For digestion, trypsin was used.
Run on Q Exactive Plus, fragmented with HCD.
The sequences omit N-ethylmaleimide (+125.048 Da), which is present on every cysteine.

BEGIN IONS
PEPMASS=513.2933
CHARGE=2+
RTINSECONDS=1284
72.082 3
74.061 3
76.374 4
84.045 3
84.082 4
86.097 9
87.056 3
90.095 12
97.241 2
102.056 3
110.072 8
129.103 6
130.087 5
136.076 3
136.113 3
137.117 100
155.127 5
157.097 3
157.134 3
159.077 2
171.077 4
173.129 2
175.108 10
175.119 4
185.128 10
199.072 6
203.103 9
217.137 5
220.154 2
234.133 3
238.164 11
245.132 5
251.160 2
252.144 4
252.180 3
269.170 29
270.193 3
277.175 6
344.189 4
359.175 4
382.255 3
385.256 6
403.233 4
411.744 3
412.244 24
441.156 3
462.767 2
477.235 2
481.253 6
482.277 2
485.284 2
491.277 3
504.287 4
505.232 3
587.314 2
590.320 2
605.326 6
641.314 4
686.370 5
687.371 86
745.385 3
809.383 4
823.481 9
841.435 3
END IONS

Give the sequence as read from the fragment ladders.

The 2+ precursor ion, m/z 513.2933, has neutral mass 1024.572 Da.

y-ion ladder, read starting at the C-terminus, from H2O plus a proton (19.018):
y1 185.128: +166.110 = R(+10.01)
y3 477.235: +292.107 = a gap that could be E + Y
y4 590.320: +113.085 = L/I
y5 687.371: +97.051 = P
y6 823.481: +136.110 = K(+8.01)
Difference between MH+ and the last y ion: 202.10 = maybe T + T

Together the steps give [gap 202.10]K[Label:13C(6)15N(2)]PL[gap 292.107]R[Label:13C(6)15N(4)], with each open stretch written as its mass. L is written for L/I.

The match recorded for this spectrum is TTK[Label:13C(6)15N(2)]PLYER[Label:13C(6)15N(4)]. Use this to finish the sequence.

TT accounts for the 202.10 gap (calc. 202.095).
YE accounts for the 292.107 gap (calc. 292.106).
Calculated mass 1024.567 Da; observed 1024.572 Da.

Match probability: 99%
Explained peaks: 74.061 -> a1, 84.045 -> immonium E-18, 86.097 -> immonium L/I, 102.056 -> immonium E, 136.076 -> immonium Y, 175.108 -> a2, 185.128 -> y1, 203.103 -> b2, 344.189 -> y5^2+, 412.244 -> y6^2+, 462.767 -> y7^2+, 477.235 -> y3, 504.287 -> p-18^2+, 590.320 -> y4, 687.371 -> y5, 823.481 -> y6